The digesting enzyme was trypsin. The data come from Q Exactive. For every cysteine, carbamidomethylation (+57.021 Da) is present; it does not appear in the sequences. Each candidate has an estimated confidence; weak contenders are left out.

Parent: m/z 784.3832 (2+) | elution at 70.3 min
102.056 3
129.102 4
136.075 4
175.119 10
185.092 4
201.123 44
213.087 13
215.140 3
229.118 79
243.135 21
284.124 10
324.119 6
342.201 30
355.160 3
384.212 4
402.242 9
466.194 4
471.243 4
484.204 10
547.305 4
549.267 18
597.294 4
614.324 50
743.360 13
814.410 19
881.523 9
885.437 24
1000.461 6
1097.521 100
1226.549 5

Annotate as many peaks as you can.
E immonium (102.06), y1 (175.12), int PD-CO (185.09), a2 (201.12), int PD (213.09), int LE-CO (215.14), b2 (229.12), int LE (243.14), int PDA (284.12), b3 (342.20), int PDAA (355.16), y3 (402.24), b4 (471.24), int PDAAE (484.20), y10^2+ (549.27), y5-NH3 (597.29), y5 (614.32), y6 (743.36), y7 (814.41), y8 (885.44), y9 (1000.46), y10 (1097.52), y11 (1226.55)

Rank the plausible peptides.
DILEPDAAEPDVQR
Confidence: 0.99
Other candidates: n/a